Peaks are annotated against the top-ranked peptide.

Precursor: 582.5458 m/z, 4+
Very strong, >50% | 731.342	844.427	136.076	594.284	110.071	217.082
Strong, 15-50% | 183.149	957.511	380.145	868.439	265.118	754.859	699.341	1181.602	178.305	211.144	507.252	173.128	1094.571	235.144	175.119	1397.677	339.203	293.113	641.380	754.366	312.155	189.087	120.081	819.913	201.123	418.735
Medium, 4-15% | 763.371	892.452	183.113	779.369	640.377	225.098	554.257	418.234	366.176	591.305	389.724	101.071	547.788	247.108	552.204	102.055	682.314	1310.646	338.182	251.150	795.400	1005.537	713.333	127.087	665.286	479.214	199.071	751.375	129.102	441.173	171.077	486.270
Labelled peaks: 175.119: y1; 507.252: y5; 594.284: y6; 731.342: y7; 366.176: y7++; 844.427: y8; 957.511: y9; 1094.571: y10; 547.788: y10++; 1181.602: y11; 591.305: y11++; 1310.646: y12; 1397.677: y13; 699.341: y13++; 763.371: y14++; 819.913: y15++; 868.439: y16++; 201.123: b2; 713.333: y7-H2O; 754.366: y14-H2O++; 754.859: y14-NH3++; 183.113: b2-H2O; 312.155: b3-H2O; 173.128: a2; 171.077: internal ST-H2O; 183.149: internal PL-CO; 189.087: internal ST; 199.071: internal SE-H2O; 211.144: internal PL; 217.082: internal SE; 225.098: internal SH; 251.150: internal HL; 265.118: internal EY-CO; 293.113: internal EY; 338.182: internal SHL; 339.203: internal PLQ; 380.145: internal SEY; 441.173: internal SESH; 479.214: internal SEYV; 101.071: Imm-Q; 102.055: Imm-E; 110.071: Imm-H; 136.076: Imm-Y
Best match: ISEYVPLQSESHLIHSGSTSR
Match probability: 0.99
Monoisotopic mass: 2326.1553 Da | Matched intensity: 81% | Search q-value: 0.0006 | Taxon: Scylla paramamosain | Order not shown by the fragments: I1-S2, E3-V5, G17-S20

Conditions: The origin of the sample is Scylla paramamosain. Cleaved with trypsin. The peptide ions were fragmented by HCD; the mass spectrometer was Orbitrap Fusion Lumos.